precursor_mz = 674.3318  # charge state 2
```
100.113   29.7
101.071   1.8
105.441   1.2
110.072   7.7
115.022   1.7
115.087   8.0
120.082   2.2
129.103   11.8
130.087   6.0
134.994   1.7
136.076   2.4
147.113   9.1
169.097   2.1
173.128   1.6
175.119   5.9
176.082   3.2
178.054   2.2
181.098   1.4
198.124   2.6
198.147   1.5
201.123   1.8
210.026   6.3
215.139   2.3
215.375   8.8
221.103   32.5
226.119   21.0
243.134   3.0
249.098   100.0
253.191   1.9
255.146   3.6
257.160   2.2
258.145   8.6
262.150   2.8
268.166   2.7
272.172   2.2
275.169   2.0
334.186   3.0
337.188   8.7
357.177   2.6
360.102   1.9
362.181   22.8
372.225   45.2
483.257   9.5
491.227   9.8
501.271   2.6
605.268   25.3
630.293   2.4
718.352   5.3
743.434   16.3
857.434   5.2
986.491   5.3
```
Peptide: (pyro)-QHLENLEEPQK, very strong
Elemental formula: C58H90N16O21
Calculated mass: 1346.6466 Da
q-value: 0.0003
Residues the ladder does not order: Q1-H2
Assigned peaks: 147.113 y1 | 275.169 y2 | 372.225 y3 | 501.271 y4 | 857.434 y7 | 986.491 y8 | 249.098 b2 | 362.181 b3 | 491.227 b4 | 605.268 b5 | 718.352 b6 | 129.103 y1-H2O | 130.087 y1-NH3 | 257.160 y2-H2O | 258.145 y2-NH3 | 483.257 y4-H2O | 221.103 a2 | 334.186 a3 | 198.124 internal-PQ-CO | 215.139 internal-LE-CO | 226.119 internal-PQ | 243.134 internal-LE | 357.177 internal-LEN | 101.071 imm. Q | 110.072 imm. H

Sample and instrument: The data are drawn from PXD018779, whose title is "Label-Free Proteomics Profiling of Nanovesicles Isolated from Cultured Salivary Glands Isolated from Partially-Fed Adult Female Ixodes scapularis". The analysed material came from Ixodes scapularis. Salivary gland culture 24 h in vesicle-free L15C300; vesicles concentrated (300 kDa), sucrose gradient, ultracentrifuged; SDS-PAGE, silver stain, in-gel trypsin/Lys-C digestion, ZipTip; nanoLC C18 180 min gradient, Q Exactive HF DDA. Recorded for this sample: material: salivary gland extracellular vesicles; time: partially fed adult female, 24 hours ex vivo culture; medium: L15C300 vesicle-free medium; extract: sucrose gradient vesicle fraction. Digestion: trypsin. MS instrument: Q Exactive HF.